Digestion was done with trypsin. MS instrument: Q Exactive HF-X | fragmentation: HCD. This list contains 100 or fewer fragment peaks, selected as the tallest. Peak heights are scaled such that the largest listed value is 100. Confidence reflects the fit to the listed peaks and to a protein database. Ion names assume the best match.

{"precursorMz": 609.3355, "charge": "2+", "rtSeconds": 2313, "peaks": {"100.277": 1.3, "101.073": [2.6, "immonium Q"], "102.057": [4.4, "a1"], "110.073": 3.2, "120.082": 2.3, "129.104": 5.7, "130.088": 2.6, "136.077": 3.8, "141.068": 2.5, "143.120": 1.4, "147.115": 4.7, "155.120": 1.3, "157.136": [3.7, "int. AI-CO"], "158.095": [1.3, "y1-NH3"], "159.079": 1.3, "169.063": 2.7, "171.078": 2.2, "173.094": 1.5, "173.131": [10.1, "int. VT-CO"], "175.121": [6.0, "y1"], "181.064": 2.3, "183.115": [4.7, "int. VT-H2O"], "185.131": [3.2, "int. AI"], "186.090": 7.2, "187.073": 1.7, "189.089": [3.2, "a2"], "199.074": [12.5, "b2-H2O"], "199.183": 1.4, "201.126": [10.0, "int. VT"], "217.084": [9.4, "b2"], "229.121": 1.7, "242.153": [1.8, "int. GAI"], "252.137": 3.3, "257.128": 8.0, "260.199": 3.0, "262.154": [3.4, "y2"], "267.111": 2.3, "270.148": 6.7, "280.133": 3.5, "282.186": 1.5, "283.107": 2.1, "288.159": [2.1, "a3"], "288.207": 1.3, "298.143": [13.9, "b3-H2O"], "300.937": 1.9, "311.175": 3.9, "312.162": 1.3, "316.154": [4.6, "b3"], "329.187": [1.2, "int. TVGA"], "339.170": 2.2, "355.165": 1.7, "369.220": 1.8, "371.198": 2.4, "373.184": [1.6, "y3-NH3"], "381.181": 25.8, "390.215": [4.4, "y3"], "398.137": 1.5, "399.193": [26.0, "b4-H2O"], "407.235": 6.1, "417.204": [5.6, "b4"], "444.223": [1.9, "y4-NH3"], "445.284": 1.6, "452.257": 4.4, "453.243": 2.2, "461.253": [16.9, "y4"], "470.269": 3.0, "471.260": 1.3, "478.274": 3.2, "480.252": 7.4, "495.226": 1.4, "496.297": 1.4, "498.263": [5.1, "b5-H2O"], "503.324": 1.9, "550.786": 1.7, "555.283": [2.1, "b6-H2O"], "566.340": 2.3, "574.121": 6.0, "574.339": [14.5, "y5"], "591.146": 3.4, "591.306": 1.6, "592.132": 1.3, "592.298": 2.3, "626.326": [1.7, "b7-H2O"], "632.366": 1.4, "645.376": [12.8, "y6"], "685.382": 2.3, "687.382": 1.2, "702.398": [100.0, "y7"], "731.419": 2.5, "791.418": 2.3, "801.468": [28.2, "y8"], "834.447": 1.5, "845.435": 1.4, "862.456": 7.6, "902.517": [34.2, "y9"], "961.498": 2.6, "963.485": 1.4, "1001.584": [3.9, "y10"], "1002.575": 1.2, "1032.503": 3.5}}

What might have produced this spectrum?
ESVTVGAIAQSR, probability 0.99
Likely also present: ANAVANTMGQIK/2 at m/z 609.33, with y1 147.115, b2 186.090, b3 257.128, y2 260.199, y4 445.284, y7 791.418, y8 862.456